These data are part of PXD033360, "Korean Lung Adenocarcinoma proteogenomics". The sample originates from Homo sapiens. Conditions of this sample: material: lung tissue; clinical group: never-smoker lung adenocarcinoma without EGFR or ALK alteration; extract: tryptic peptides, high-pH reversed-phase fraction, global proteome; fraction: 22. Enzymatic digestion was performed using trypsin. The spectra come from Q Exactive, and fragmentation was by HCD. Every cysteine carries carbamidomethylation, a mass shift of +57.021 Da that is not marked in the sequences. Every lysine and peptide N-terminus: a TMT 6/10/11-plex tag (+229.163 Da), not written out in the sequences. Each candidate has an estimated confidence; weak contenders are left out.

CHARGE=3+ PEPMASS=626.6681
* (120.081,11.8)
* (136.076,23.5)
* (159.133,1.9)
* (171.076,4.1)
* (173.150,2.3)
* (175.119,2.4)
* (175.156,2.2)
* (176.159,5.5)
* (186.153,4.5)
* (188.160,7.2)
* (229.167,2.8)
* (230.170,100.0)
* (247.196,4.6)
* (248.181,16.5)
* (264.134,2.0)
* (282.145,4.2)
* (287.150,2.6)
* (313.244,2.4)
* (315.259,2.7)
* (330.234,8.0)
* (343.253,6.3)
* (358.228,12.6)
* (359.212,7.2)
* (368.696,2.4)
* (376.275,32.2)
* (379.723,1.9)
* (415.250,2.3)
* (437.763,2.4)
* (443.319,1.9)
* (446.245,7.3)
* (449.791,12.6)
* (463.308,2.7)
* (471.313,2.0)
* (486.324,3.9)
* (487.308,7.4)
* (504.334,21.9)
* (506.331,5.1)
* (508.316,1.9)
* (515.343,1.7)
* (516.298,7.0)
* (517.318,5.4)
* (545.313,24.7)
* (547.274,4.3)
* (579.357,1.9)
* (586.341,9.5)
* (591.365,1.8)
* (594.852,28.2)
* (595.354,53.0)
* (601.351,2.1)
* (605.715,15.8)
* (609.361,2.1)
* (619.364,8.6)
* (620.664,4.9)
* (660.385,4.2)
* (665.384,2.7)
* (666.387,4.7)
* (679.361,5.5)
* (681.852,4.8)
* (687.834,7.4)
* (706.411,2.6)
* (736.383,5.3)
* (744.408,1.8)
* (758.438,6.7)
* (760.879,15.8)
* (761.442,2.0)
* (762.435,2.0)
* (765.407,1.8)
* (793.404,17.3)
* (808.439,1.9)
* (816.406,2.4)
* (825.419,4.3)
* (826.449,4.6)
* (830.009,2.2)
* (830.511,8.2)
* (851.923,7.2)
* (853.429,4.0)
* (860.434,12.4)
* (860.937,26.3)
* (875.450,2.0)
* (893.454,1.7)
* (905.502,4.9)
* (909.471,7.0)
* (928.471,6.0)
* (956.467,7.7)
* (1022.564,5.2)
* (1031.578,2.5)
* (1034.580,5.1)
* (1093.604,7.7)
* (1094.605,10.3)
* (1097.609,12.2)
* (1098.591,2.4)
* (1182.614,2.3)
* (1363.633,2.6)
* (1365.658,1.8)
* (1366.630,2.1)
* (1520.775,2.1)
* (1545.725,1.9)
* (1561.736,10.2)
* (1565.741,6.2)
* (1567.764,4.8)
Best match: QGTYGGYFRDQK, probability 0.99
Formula: C79[13C]8H130N20[15N]2O24
Precursor error: -0.7 ppm
Explained intensity: 41%
Bonds covered: 10 of 11
Observed mass: 1876.982 Da
Stretches of unproven order: F8-R9
Assignments: 230.17 intact tag | 376.28 y1+ | 136.08 immonium Y | 504.33 y2+ | 793.40 b6+ | 358.23 b1+ | 120.08 immonium F | 619.36 y3+ | 330.23 a1+ | 956.47 b7+ | 687.83 b10++ | 487.31 y2-NH3+ | 516.30 b3+ | 758.44 y4-NH3+ | 928.47 a7+ | 679.36 b4+ | 736.38 b5+ | 620.66 parent-H2O+++ | 905.50 y5-NH3+ | 681.85 y9++ | 486.32 y2-H2O+ | 1182.61 y8-NH3+ | 415.25 b2+ | 601.35 y3-H2O+ | 1520.78 y11+ | 379.72 y4-NH3++ | 765.41 a6+